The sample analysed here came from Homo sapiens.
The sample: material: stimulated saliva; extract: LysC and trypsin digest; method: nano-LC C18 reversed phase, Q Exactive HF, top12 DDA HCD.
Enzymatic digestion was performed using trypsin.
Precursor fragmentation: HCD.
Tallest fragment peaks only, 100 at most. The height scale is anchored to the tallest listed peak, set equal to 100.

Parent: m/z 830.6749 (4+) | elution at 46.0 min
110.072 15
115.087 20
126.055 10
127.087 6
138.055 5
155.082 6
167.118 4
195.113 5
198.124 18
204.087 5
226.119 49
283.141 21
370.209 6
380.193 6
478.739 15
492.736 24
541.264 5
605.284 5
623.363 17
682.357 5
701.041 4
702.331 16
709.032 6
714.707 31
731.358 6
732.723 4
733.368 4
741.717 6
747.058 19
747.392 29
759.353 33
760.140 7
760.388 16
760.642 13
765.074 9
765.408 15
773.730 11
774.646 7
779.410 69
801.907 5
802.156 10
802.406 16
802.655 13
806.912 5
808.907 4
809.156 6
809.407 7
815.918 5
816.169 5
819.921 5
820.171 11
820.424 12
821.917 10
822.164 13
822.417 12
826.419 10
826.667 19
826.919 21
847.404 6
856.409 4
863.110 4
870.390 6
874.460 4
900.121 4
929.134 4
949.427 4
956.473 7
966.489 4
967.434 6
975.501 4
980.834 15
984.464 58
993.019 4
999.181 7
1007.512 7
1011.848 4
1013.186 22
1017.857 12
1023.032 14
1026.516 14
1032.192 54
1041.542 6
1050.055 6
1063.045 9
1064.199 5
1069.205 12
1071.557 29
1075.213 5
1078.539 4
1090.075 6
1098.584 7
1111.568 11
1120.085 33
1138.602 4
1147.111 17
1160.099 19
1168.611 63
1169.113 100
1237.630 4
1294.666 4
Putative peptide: PQGPPQQGGHPPPPQGRPQ[+0.9840]GPPQQGGHPRPPR - doubtful, 25%; else PQGPPQQGGHPPPPQGRPQGPPQ[+0.9840]QGGHPRPPR - doubtful, 25%; else PQGPPQQGGHPPPPQGRPQGPPQQ[+0.9840]GGHPRPPR - doubtful, 20%; else PQGPPQQGGHPPPPQ[+0.9840]GRPQGPPQQGGHPRPPR - doubtful, 20%
Protein's organism: Homo sapiens
Peak assignments for the first candidate:
y22²⁺ isotope	1169.113
y22³⁺	779.410
y22²⁺	1168.611
b10	984.464
y30³⁺	1032.192
b2	226.119
y21²⁺	1120.085
y20³⁺	714.707
y21³⁺ isotope	747.392
y20²⁺	1071.557
b10²⁺	492.736
y29³⁺	1013.186
parent-NH3⁴⁺ 2nd isotope	826.919
b3	283.141
y21³⁺	747.058
y22-NH3²⁺	1160.099
parent-NH3⁴⁺ isotope	826.667
a2	198.124
y29⁴⁺ isotope	760.388
imm H	110.072
y28³⁺	980.834
y19²⁺	1023.032
y29⁴⁺ 2nd isotope	760.642
y21-NH3²⁺	1111.568
parent-NH3⁴⁺	826.419
y20-NH3²⁺	1063.045
y29⁴⁺	760.140
a10	956.473
b9	847.404
b10-NH3	967.434
b4	380.193
GP-CO internal	127.087
GP internal	155.082
y19³⁺	682.357
b11²⁺	541.264
PP internal	195.113
PQQGGH internal	605.284
b7	733.368
PP-CO internal	167.118
y25³⁺	863.110